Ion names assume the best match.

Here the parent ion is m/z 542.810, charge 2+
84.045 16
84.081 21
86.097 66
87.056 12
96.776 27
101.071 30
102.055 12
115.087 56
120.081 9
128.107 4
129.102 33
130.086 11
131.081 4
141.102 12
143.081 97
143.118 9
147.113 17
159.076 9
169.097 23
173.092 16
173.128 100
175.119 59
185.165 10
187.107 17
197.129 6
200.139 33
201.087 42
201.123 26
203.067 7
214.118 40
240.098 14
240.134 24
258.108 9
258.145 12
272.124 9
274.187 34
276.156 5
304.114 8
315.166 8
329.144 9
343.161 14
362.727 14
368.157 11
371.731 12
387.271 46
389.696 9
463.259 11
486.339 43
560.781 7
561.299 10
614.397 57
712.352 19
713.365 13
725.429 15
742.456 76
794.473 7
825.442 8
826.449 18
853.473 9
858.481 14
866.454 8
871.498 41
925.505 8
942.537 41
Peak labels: 175.119 is y1 +R, 274.187 is y2 +V, 387.271 is y3 +L, 486.339 is y4 +V, 614.397 is y5 +Q, 742.456 is y6 +Q, 371.731 is y6^2, 871.498 is y7 +E, 942.537 is y8 +A, 143.081 is b2 +AA, 214.118 is b3 +A, 343.161 is b4 +E, 725.429 is y6-NH3, 925.505 is y8-NH3, 463.259 is y8-NH3^2, 115.087 is a2, 315.166 is a4, 173.092 is int(AE-CO), 201.087 is int(AE), 240.098 is int(EQ-H2O), 258.108 is int(EQ), 272.124 is int(AAE), 329.144 is int(AEQ), 84.045 is imm(E-H2O), 86.097 is imm(L/I), 101.071 is imm(Q), 102.055 is imm(E)
Ranking:
  AAAEQQVLVR | confident, 99%
Modifications: none
Molecular formula: C46H81N15O15
Monoisotopic mass: 1083.6037 Da
Intensity explained: 60%
Bonds covered: 8 of 9
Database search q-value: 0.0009

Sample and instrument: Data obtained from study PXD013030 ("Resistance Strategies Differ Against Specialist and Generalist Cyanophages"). The peptides come from proteins digested with trypsin. The measurements used Q Exactive as the mass spectrometer and HCD for fragmentation.